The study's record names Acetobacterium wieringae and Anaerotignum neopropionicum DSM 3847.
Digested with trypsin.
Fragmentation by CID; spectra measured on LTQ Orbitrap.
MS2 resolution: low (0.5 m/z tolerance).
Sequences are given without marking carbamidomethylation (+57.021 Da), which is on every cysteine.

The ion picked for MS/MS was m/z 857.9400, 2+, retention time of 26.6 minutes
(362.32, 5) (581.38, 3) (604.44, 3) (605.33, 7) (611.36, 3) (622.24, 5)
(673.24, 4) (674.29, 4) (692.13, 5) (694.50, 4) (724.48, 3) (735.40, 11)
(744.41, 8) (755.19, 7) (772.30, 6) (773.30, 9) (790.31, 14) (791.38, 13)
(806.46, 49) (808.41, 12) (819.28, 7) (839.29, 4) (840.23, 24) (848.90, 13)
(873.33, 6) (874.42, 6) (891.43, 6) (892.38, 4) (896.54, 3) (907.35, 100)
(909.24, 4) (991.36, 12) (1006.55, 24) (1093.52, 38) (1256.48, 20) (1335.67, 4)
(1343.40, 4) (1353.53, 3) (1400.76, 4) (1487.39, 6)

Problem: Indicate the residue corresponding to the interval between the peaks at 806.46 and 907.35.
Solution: The difference is 100.89, which corresponds to threonine (T), residue mass 101.05.

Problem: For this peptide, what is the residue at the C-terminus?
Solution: That is lysine (K).

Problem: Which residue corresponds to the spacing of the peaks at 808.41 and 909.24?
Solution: Subtraction gives 100.83, which matches the residue mass of threonine (T) (101.05).

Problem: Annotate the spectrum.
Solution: 362.32 (y4), 604.44 (b6-H2O), 605.33 (b6-NH3), 622.24 (b6), 735.40 (y15-H2O²⁺), 744.41 (y15²⁺), 790.31 (b8-H2O), 806.46 (y8), 808.41 (b8), 848.90 (parent-H2O²⁺), 891.43 (b9-H2O), 907.35 (y9), 909.24 (b9), 1006.55 (y10 or b10), 1093.52 (y11), 1256.48 (y12), 1335.67 (b13-H2O), 1353.53 (b13), 1400.76 (y14)

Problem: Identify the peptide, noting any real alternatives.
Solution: LNSGSYSVTPTFVAGSK
Reliability: 99%
Alternatives: none close

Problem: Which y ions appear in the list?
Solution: y4, y8, y9, y11, y12, y14 and y15.

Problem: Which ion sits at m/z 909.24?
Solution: For m/z 909.24, the assignment is b9: the first 9 residues (LNSGSYSVT), charge 1+.

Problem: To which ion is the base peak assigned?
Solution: It is y9 at m/z 907.35: the last 9 residues (TPTFVAGSK), charge 1+.